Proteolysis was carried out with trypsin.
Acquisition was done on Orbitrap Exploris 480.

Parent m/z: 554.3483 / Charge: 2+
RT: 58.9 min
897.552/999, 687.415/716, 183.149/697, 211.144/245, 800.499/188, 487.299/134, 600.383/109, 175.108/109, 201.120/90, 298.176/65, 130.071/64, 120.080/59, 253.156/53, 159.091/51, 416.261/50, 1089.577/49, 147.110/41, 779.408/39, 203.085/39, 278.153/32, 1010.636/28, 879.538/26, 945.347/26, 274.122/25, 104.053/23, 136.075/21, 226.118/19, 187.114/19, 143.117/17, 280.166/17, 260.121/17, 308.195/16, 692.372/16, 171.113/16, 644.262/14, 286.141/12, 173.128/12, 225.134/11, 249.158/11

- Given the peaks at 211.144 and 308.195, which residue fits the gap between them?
  The separation is 97.051, consistent with proline (P) at residue mass 97.053.

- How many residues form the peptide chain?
  Peptide length = 11 residues.

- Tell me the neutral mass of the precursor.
  A neutral mass of 1106.682 Da follows from (m/z − 1.00728) × 2.

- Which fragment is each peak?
  416.261 (y4) | 487.299 (y5) | 600.383 (y6) | 687.415 (y7) | 800.499 (y8) | 897.552 (y9) | 1010.636 (y10) | 211.144 (b2) | 308.195 (b3) | 879.538 (y9-H2O) | 183.149 (a2) | 143.117 (int AV-CO) | 171.113 (int AV) | 280.166 (int PIS-H2O) | 298.176 (int PIS)

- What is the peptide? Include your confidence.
  PLPISLAAAVR - very strong, 99%

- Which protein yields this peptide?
  Zona pellucida sperm-binding protein 3 (AOXY_G1256, A0AAD8LVY5, Acipenser oxyrinchus), residues 268 to 278; the same sequence is also encoded elsewhere (other genes: 2).

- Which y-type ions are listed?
  y4, y5, y6, y7, y8, y9 and y10.